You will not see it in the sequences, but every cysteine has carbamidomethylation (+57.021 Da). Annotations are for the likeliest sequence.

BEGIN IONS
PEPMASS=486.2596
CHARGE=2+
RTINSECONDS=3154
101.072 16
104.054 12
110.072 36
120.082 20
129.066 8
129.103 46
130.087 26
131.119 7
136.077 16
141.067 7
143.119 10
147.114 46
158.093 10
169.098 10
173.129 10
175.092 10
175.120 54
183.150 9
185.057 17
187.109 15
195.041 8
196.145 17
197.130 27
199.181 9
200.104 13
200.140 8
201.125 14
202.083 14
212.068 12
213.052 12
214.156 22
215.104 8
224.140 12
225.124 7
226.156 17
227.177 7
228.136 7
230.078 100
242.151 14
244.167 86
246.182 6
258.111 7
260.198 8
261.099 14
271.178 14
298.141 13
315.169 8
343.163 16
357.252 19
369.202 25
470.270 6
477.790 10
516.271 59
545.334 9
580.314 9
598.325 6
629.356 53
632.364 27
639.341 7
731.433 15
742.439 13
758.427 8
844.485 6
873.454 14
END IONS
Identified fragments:
m/z 175.120: y1 +R
m/z 369.202: y3 +GH
m/z 516.271: y4 +F
m/z 629.356: y5 +L
m/z 742.439: y6 +I
m/z 230.078: b2 +DN
m/z 343.163: b3 +I
m/z 158.093: y1-17
m/z 212.068: b2-18
m/z 213.052: b2-17
m/z 202.083: a2
m/z 315.169: a3
m/z 110.072: imm H
m/z 120.082: imm F
Candidates, best first:
* DNILFGHR	99%
PTMs: none
Explained intensity: 37%
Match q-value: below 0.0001
Species: Candida albicans
Observed mass: 970.505 Da
Stretches of unproven order: D1-N2, G6-H7

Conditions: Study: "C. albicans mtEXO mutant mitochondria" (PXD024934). Organism of origin: Candida albicans. Isolated mitochondria; filter-aided sample preparation with trypsin digestion on 30 kDa spin filters; LC-MS/MS on an LTQ Orbitrap Elite. Sample conditions: material: isolated mitochondria; extract: FASP trypsin digest. Cleavage enzyme: trypsin. The instrument was LTQ Orbitrap Elite, and the fragmentation method was HCD.